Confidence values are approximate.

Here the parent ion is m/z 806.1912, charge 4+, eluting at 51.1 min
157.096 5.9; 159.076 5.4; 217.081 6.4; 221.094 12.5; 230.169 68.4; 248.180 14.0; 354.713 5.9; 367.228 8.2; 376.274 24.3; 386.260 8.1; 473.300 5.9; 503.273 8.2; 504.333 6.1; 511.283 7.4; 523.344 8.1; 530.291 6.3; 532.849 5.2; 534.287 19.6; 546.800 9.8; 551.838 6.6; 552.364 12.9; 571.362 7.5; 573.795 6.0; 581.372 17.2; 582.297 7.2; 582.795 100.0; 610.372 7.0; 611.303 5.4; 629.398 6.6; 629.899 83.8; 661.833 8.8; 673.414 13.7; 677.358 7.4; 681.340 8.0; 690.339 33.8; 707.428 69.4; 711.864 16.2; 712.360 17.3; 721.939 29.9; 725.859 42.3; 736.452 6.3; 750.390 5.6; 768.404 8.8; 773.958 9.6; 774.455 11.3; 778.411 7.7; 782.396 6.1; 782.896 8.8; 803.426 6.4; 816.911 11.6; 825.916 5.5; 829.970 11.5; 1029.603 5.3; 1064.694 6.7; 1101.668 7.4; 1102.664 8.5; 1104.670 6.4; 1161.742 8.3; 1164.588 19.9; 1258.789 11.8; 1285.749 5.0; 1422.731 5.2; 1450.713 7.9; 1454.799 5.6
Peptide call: (tmt)-SRPYSAGTN(deam)GTGAISEPSPPK(tmt)PSFK(tmt) (good)
Modifications: a TMT 6/10/11-plex tag on the N-terminus, deamidation on N9, a TMT 6/10/11-plex tag on K21 and a TMT 6/10/11-plex tag on K25 | Calculated mass: 3220.7337 Da | Error: +0.6 ppm | Explained intensity: 70% | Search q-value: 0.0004 | Residues whose order the peaks leave open: S1-R2, P3-N9
Peak identities:
- 582.795: b9^2+
- 629.899: y7^2+
- 707.428: y4
- 230.169: tag ion
- 725.859: b13^2+
- 690.339: b12^2+
- 721.939: y9^2+
- 376.274: y1
- 1164.588: b9
- 581.372: y6^2+
- 673.414: y8^2+
- 1258.789: y7
- 816.911: b15-H2O^2+
- 829.970: y11^2+
- 661.833: b11^2+
- 782.896: b14^2+ 13C
- 1161.742: y6
- 523.344: y2
- 681.340: b12-H2O^2+
- 1450.713: b13
- 610.372: y3
- 1064.694: y5
- 217.081: int TN(deam)
- 803.426: b5-NH3
- 736.452: int PSPPK(tmt)
- 782.396: b14^2+
- 573.795: b9-H2O^2+
- 473.300: b2
- 825.916: b15^2+
- 159.076: int SA
- 611.303: b10^2+
- 532.849: y5^2+

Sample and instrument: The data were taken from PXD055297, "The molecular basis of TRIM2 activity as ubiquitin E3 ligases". The study's record names Homo sapiens and Mus musculus. The sample: method: TMT isobaric labelling, high pH reversed-phase fractionation, nanoLC-MS/MS DDA; fraction: fraction 3. The proteins underwent trypsin digestion. Fragmentation was carried out by HCD.